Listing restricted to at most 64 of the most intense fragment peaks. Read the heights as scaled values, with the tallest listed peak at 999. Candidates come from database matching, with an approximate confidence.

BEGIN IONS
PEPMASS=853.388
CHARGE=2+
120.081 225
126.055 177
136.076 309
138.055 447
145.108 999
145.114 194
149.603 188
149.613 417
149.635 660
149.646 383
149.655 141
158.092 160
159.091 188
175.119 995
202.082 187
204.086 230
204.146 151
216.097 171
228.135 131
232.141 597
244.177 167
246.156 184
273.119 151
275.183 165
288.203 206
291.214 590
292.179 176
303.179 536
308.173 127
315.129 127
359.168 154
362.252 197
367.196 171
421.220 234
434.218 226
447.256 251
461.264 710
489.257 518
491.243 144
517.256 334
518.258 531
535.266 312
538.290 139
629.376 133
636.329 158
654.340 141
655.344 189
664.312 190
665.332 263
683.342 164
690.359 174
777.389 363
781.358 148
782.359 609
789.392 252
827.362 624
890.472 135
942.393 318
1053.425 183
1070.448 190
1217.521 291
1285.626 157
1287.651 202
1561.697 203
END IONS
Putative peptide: (itraq4)-SAWFQDYSSGGGGSR (prob. 0.99)
Modified residues: an iTRAQ 4-plex tag on the N-terminus
Molecular formula: C71[13C]3H104N21[15N]O25
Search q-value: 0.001
Peaks accounted for: 145.108 = cleaved tag; 175.119 = y1; 461.264 = a3; 827.362 = y9; 232.141 = b1; 303.179 = b2; 489.257 = b3; 942.393 = y10; 136.076 = Y immonium; 1217.521 = y12; 120.081 = F immonium; 1070.448 = y11; 664.312 = y8; 159.091 = W immonium; 202.082 = int. SGG; 1053.425 = y11-17; 275.183 = a2; 158.092 = y1-17; 636.329 = b4; 359.168 = y4-17; 204.146 = a1

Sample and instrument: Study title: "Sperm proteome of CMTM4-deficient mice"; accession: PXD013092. This one is from Mus musculus. Digestion was done with trypsin. Source instrument: Q Exactive.